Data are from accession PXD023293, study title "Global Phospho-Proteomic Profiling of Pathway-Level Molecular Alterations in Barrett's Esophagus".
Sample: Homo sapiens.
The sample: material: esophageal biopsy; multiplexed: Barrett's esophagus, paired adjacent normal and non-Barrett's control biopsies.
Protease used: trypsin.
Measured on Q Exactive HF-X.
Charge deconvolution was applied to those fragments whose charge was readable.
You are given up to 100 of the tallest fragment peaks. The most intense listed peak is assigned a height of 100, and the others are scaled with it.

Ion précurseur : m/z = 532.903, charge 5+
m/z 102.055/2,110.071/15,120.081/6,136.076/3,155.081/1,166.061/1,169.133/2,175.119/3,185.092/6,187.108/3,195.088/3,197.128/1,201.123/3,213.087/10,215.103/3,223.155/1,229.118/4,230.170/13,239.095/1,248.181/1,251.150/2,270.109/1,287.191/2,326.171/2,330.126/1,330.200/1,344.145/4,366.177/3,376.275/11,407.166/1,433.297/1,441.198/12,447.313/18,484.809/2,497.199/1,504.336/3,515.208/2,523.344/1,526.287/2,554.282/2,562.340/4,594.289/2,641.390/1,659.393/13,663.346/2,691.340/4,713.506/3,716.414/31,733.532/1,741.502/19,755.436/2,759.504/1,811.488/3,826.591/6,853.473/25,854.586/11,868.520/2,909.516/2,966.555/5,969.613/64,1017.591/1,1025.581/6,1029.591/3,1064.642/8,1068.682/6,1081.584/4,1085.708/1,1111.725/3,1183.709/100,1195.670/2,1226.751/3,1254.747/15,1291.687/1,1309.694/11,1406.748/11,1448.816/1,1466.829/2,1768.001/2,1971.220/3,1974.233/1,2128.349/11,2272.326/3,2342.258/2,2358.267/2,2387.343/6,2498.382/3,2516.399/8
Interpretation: [TMT6plex]-GPK[TMT6plex]IDVDAPDIDIHGPDAK[TMT6plex]
Certainty: 99%
Modified residues: a TMT 6/10/11-plex tag on the N-terminus, a TMT 6/10/11-plex tag on K3 and a TMT 6/10/11-plex tag on K19
Elemental formula: C110[13C]12H197N26[15N]3O36
Bond coverage: 17 of 18
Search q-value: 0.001
Protein: Neuroblast differentiation-associated protein AHNAK (AHNAK, Q09666)
Protein positions: 3257-3275
Species: Homo sapiens
Observed mass: 2659.479 Da
Residues whose order the peaks leave open: P2-K3
Fragment matches: 376.275 (y1), 447.313 (y2), 562.340 (y3), 659.393 (y4), 330.200 (y4++), 716.414 (y5), 853.473 (y6), 966.555 (y7), 1081.584 (y8), 1309.694 (y10), 1406.748 (y11), 287.191 (b1), 741.502 (b3), 854.586 (b4), 969.613 (b5), 1068.682 (b6), 1183.709 (b7), 1254.747 (b8), 1466.829 (b10), 1291.687 (y10-H2O), 1448.816 (b10-H2O), 713.506 (a3), 826.591 (a4), 1226.751 (a8), 155.081 (int GP), 185.092 (int PD-CO), 187.108 (int DV-CO), 195.088 (int HG), 201.123 (int ID-CO), 213.087 (int PD), 215.103 (int DV), 223.155 (int IH-CO), 229.118 (int ID), 251.150 (int IH), 270.109 (int GPD), 326.171 (int PDI), 344.145 (int DID), 366.177 (int DIH), 407.166 (int HGPD), 441.198 (int PDID), 554.282 (int PDIDI), 691.340 (int PDIDIH), 110.071 (H immonium), 230.170 (whole tag)